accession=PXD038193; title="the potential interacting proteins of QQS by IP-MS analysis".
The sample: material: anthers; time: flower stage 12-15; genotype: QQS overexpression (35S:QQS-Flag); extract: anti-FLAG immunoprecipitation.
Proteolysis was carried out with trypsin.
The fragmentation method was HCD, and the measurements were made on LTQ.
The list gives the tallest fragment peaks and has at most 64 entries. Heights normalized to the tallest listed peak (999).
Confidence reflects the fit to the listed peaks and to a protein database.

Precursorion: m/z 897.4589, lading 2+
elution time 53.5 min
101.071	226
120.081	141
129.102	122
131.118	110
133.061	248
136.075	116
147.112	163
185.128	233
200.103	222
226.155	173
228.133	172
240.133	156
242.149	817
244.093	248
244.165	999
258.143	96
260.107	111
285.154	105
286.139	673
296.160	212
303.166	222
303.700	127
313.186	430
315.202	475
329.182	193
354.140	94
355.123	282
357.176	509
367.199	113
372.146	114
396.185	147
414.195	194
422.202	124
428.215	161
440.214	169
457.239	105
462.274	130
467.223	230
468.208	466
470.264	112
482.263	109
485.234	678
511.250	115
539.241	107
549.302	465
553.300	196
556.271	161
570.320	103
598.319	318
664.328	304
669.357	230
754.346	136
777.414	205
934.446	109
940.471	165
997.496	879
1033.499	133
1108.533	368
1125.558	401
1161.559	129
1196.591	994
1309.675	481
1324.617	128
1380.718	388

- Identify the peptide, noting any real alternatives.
  #1 GDLQALAQGYIDSFAPK (99%)

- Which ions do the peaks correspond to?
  [(101.071, "Imm-Q"), (120.081, "Imm-F"), (129.102, "y1-H2O"), (136.075, "Imm-Y"), (147.112, "y1"), (185.128, "int. AL"), (200.103, "int. QA"), (226.155, "y2-H2O"), (242.149, "int. LQ"), (244.165, "y2"), (258.143, "a3"), (286.139, "b3"), (313.186, "int. LQA"), (315.202, "y3"), (357.176, "int. DLQ"), (396.185, "b4-H2O"), (414.195, "b4"), (428.215, "int. DLQA"), (457.239, "a5"), (462.274, "y4"), (467.223, "b5-H2O"), (468.208, "b5-NH3"), (485.234, "b5"), (549.302, "y5"), (570.320, "a6"), (598.319, "b6"), (664.328, "y6"), (669.357, "b7"), (777.414, "y7"), (940.471, "y8"), (997.496, "y9"), (1108.533, "y10-NH3"), (1125.558, "y10"), (1196.591, "y11"), (1309.675, "y12"), (1380.718, "y13")]

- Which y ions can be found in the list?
  y1, y2, y3, y4, y5, y6, y7, y8, y9, y10, y11, y12 and y13.

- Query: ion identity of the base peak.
  That's y2 at m/z 244.165, in other words the last 2 residues (PK), charge 1+.

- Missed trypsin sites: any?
  None present.